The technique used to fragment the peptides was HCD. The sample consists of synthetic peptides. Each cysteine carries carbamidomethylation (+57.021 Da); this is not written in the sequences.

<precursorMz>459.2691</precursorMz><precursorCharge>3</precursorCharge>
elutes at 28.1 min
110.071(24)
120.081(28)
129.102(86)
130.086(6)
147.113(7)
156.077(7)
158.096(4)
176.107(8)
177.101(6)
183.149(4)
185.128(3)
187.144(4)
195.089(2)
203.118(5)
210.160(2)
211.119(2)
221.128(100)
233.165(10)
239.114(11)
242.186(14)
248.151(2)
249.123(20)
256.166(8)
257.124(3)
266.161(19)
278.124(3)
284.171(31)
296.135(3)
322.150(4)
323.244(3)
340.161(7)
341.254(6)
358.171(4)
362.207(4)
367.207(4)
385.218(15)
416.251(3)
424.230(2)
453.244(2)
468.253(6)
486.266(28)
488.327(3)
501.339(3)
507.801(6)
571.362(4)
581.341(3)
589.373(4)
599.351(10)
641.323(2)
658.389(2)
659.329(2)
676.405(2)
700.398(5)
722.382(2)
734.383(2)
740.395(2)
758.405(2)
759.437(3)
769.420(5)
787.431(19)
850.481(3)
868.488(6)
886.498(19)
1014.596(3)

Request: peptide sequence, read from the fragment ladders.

For the precursor at m/z 459.2691 in charge state 3+, the neutral mass is 1374.785 Da.

y series, C-terminal residue first, counted from water plus a proton (19.018):
y1 147.113: +128.095 = K
y2 284.171: +137.058 = H
y3 385.218: +101.047 = T
y4 486.266: +101.048 = T
y5 599.351: +113.085 = L/I
y6 700.398: +101.047 = T
y7 787.431: +87.033 = S
y8 886.498: +99.067 = V
y9 1014.596: +128.098 = K
Gap from the last y ion to MH+: 361.20 = a gap of unknown composition

b series, read from the N-terminus, starting from a proton (1.007):
b2 249.123: +248.116 = a gap that fits F + T (order open)
b3 362.207: +113.084 = L/I
b5 589.373: +227.166 = a gap that fits K + V (order open)
b6 676.405: +87.032 = S

Putting the steps together: {248.116}LKVSTLTTHK. This is not a full sequence. Mass does not tell L from I, so L stands for either.

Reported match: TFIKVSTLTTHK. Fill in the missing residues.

TF weighs 248.116, for the gap of 248.116.
Peptide mass: 1374.787 Da (calculated).

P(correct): 0.99
Identified fragments: {"110.071": "imm. H", "120.081": "imm. F", "129.102": "y1-H2O", "130.086": "y1-NH3", "147.113": "y1", "211.119": "int. TH-CO", "221.128": "a2", "239.114": "int. TH", "242.186": "int. IK", "249.123": "b2", "266.161": "y2-H2O", "284.171": "y2", "322.150": "int. TTH-H2O", "340.161": "int. TTH", "341.254": "int. IKV", "362.207": "b3", "367.207": "y3-H2O", "385.218": "y3", "416.251": "int. KVST", "453.244": "int. LTTH", "468.253": "y4-H2O", "486.266": "y4", "507.801": "y9²⁺", "571.362": "b5-H2O", "581.341": "y5-H2O", "589.373": "b5", "599.351": "y5", "658.389": "b6-H2O", "676.405": "b6", "700.398": "y6", "759.437": "b7-H2O", "769.420": "y7-H2O", "787.431": "y7", "868.488": "y8-H2O", "886.498": "y8", "1014.596": "y9"}